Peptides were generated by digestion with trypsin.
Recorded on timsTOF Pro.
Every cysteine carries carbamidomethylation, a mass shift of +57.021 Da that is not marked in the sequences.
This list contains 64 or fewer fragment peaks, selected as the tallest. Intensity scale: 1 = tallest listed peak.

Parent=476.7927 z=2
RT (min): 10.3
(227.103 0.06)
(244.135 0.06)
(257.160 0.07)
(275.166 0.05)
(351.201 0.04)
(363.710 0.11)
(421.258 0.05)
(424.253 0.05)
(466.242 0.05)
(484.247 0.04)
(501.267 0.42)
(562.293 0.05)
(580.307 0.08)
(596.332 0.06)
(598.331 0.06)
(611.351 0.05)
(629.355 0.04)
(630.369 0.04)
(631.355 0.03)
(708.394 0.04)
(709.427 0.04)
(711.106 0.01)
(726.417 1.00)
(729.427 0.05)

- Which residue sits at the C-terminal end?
  It is lysine (K).

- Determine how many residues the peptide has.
  Residues: 8.

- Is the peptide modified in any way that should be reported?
  No, none.

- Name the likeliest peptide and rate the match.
  IIPKPEQK
Estimated confidence: 99%

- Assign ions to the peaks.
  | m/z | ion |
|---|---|
| 726.42 | y6+ |
| 501.27 | y4+ |
| 363.71 | y6++ |
| 580.31 | internal-PKPEQ |
| 257.16 | y2-H2O+ |
| 227.10 | internal-PE |
| 611.35 | y5-H2O+ |
| 275.17 | y2+ |
| 629.36 | y5+ |
| 708.39 | y6-H2O+ |
| 484.25 | y4-NH3+ |

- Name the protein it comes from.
  Sugar (Glycoside-Pentoside-Hexuronide) transporter (SAMN05444388_12213, A0A1M5W2C2), residues 211 to 218 (shared; other genes: 1).